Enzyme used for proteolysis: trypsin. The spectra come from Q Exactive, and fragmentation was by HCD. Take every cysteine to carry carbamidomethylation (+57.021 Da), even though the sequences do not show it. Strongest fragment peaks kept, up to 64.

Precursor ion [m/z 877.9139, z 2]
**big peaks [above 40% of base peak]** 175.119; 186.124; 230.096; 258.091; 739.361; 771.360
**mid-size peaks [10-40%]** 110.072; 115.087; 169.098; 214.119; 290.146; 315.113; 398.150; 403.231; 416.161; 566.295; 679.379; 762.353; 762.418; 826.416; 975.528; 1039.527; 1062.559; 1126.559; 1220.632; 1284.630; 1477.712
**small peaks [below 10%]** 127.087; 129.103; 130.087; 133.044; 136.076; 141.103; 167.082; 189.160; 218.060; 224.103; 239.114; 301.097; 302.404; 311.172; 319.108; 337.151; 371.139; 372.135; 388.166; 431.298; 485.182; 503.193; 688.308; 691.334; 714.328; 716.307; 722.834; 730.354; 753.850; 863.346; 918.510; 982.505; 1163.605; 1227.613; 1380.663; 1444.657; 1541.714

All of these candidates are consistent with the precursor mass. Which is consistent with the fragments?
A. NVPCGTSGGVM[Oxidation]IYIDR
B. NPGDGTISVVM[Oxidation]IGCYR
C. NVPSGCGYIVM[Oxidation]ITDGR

Answer A: NVPCGTSGGVM[Oxidation]IYIDR.

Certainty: confident
Peak annotations: 175.119 = y1 +R | 290.146 = y2 +D | 403.231 = y3 +I | 566.295 = y4 +Y | 679.379 = y5 +I | 826.416 = y6 +M[Oxidation] | 982.505 = y8 +GV | 1039.527 = y9 +G | 1126.559 = y10 +S | 1227.613 = y11 +T | 1284.630 = y12 +G | 1444.657 = y13 +C | 722.834 = y13 2+ | 1541.714 = y14 +P | 771.360 = y14 2+ | 214.119 = b2 +NV | 311.172 = b3 +P | 716.307 = b7 | 762.418 = y6-CH4SO | 918.510 = y8-CH4SO | 975.528 = y9-CH4SO | 1062.559 = y10-CH4SO | 1163.605 = y11-CH4SO | 1220.632 = y12-CH4SO | 1380.663 = y13-CH4SO | 1477.712 = y14-CH4SO | 739.361 = y14-CH4SO 2+ | 762.353 = y14-H2O 2+ | 186.124 = a2 | 688.308 = a7 | 218.060 = CG internal | 230.096 = PC-CO internal | 258.091 = PC internal | 301.097 = CGT-H2O internal | 315.113 = PCG internal | 319.108 = CGT internal | 416.161 = PCGT internal | 503.193 = PCGTS internal | 133.044 = Imm-C(cam) | 136.076 = Imm-Y